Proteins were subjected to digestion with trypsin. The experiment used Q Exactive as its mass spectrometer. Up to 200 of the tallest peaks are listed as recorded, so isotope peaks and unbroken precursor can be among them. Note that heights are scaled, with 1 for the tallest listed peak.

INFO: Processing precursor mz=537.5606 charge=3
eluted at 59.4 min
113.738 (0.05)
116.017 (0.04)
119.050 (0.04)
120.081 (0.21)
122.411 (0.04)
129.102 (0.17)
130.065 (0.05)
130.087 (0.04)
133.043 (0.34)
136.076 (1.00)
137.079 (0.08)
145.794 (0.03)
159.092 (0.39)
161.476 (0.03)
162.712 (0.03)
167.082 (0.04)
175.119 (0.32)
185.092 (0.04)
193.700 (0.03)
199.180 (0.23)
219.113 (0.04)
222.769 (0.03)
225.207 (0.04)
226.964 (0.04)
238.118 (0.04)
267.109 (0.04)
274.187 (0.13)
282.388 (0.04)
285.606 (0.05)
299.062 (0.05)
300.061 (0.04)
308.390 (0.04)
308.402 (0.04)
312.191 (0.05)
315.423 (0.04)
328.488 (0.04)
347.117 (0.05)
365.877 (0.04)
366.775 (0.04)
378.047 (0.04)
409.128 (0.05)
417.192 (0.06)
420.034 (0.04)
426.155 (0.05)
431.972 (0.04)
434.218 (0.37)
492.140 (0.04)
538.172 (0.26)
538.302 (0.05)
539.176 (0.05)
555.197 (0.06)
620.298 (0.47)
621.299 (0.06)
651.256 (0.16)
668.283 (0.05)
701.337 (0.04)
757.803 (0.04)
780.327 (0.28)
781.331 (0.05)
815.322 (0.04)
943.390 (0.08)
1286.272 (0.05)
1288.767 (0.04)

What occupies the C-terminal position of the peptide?
It is arginine (R).

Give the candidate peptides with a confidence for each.
QC[+57.0215]HELYC[+57.0215]WC[+57.0215]VR
Certainty: very high

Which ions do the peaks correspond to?
136.076 (Y immonium); 620.298 (y4); 159.092 (W immonium); 434.218 (y3); 133.043 (C(cam) immonium); 175.119 (y1); 780.327 (y5); 651.256 (b5-NH3); 274.187 (y2); 137.079 (Y immonium iso1); 943.390 (y6); 621.299 (y4 iso1); 417.192 (y3-NH3); 555.197 (b4); 347.117 (internal C[+57.0215]W); 668.283 (b5); 781.331 (y5 iso1); 409.128 (b3-NH3); 426.155 (b3); 267.109 (internal HE)

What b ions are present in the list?
b3, b4 and b5.

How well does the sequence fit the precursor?
Calculation gives m/z 537.5602, hence an error of +0.7 ppm.